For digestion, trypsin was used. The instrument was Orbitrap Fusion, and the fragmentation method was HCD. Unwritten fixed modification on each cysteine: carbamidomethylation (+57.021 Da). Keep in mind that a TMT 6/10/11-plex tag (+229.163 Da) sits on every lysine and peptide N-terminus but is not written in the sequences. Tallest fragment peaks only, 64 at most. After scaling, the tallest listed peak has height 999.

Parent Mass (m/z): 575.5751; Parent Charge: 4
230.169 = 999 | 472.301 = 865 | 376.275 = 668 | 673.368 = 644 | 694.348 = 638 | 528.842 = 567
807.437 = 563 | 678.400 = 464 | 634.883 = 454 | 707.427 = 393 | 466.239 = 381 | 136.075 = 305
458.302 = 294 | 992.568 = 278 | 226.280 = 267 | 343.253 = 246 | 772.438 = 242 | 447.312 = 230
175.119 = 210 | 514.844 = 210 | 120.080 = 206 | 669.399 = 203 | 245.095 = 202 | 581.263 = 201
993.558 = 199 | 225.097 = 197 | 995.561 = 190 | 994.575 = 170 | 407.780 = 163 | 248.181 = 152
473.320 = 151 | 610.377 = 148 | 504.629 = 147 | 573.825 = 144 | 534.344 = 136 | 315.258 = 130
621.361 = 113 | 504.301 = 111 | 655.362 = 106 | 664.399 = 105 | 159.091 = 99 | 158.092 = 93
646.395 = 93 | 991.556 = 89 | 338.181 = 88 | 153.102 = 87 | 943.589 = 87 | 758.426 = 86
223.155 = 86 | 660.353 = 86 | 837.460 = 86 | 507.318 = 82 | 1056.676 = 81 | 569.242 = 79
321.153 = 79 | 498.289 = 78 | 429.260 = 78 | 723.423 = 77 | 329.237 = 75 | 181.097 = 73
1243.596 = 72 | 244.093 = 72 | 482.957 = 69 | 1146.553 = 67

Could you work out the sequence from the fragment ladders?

With a charge of 4+, the precursor at m/z 575.5751 amounts to 2298.271 Da as a neutral molecule.

y ladder as read from the C-terminus, with water plus a proton (19.018) as the base:
y1 175.119: +156.101 = R
y2 338.181: +163.062 = Y
y3 466.239: +128.058 = Q
y4 581.263: +115.024 = D
y5 694.348: +113.085 = L/I
y6 807.437: +113.089 = L/I
y(n) 1146.553: +339.116 = an unresolved gap
y(n) 1243.596: +97.043 = P
Last y -> MH+ (whole peptide): 1055.68 = an unresolved gap

With a proton (1.007) as the starting point, the b ladder from the N-terminus reads:
b1 343.253: +342.246 = L/I with the terminal +229.16
b(n) 943.589: +600.336 = an unresolved gap
b(n) 1056.676: +113.087 = L/I

That gives L[600.336]LP[339.116]LLDQYR; these steps do not settle the rest. L stands for leucine or isoleucine, which have the same mass.

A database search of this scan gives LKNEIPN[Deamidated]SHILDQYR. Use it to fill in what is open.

600.336: K[TMT6plex]NE, 600.343 by calculation
339.116: N[Deamidated]SH, 339.118 by calculation
The peptide's calculated mass is 2298.274 Da.

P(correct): 0.98
Annotation: 136.075 -> imm Y, 158.092 -> y1-NH3, 175.119 -> y1, 225.097 -> internal SH, 230.169 -> tag ion, 244.093 -> internal NE, 315.258 -> a1, 321.153 -> y2-NH3, 338.181 -> y2, 343.253 -> b1, 407.780 -> b3++, 466.239 -> y3, 472.301 -> b4++, 498.289 -> b9+++, 528.842 -> b5++, 581.263 -> y4, 634.883 -> b7++, 669.399 -> b8-H2O++, 678.400 -> b8++, 694.348 -> y5, 807.437 -> y6, 943.589 -> b4, 1056.676 -> b5, 1146.553 -> y9, 1243.596 -> y10